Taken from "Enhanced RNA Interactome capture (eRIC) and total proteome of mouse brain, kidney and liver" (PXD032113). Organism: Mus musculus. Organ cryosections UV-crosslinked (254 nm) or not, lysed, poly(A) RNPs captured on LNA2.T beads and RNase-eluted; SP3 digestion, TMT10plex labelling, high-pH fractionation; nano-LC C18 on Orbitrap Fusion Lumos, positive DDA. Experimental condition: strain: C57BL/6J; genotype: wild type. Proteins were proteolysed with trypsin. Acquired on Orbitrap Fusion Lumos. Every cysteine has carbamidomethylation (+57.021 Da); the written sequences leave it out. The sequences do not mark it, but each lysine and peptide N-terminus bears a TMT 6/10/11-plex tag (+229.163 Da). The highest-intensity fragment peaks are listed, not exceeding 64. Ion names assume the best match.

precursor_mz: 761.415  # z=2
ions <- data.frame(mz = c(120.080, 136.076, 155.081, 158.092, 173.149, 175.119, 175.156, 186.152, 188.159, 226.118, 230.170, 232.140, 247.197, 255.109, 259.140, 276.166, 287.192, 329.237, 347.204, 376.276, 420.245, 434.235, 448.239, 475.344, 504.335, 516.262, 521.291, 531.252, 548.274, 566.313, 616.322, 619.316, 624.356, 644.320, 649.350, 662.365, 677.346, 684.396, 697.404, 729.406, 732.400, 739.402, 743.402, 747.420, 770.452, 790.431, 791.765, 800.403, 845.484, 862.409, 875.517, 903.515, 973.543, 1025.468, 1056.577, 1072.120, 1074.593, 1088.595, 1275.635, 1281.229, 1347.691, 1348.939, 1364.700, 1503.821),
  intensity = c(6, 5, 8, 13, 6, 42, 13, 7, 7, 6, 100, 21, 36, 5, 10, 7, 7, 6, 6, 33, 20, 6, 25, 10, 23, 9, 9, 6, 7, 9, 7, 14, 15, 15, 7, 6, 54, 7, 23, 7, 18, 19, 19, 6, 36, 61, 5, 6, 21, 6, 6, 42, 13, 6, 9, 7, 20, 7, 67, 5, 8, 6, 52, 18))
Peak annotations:
- 175.119: y1
- 276.166: y2
- 347.204: y3
- 434.235: y4
- 548.274: y5
- 619.316: y6
- 732.400: y7
- 845.484: y8
- 973.543: y9
- 1074.593: y10
- 448.239: b1
- 677.346: b3
- 790.431: b4
- 903.515: b5
- 1088.595: b7
- 158.092: y1-NH3
- 259.140: y2-NH3
- 531.252: y5-NH3
- 1056.577: y10-H2O
- 420.245: a1
- 521.291: a2
- 649.350: a3
- 875.517: a5
- 230.170: whole tag
Potential peptides:
- W(+31.99)TQLLANSATR, probability 0.90
Molecular formula: C63[13C]4H109N18[15N]O21 | Share of listed intensity explained: 48% | Cleavages seen: 10 of 10 | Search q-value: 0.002 | From protein: Spectrin alpha chain, non-erythrocytic 1 (Sptan1, P16546) | Protein positions: 2065-2075 | Measured neutral mass: 1520.815 Da | Stretches of unproven order: none